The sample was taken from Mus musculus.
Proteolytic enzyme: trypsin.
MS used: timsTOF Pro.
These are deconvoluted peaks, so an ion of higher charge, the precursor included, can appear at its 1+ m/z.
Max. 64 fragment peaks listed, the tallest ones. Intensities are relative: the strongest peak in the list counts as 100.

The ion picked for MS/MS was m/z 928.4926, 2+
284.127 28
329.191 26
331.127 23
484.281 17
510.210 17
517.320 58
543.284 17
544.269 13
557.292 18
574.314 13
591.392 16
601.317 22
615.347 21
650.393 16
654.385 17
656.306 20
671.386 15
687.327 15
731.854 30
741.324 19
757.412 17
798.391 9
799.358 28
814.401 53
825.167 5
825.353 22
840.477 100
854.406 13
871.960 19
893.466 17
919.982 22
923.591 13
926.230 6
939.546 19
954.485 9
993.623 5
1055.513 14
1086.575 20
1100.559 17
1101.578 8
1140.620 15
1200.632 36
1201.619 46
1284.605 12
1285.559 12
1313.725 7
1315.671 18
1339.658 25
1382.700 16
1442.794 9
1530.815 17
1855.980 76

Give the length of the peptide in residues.
Residue count: 16.

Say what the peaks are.
  840.477 y7
  1855.980 parent
  1200.632 y10
  1339.658 b11
  331.127 internal DSQ
  919.982 parent-NH3 2+
  939.546 y8
  871.960 y15 2+
  543.284 b5
  757.412 b7
  654.385 y6
  1313.725 y11

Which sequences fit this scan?
LVDSQITC(+57.02)VWHGTLVK, 0.99

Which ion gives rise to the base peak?
Ion y7 is the peak at m/z 840.477: the last 7 residues (WHGTLVK), charge 1+.

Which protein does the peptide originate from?
FAST kinase domain-containing protein 4 (Tbrg4, Q91YM4), residues 131 to 146.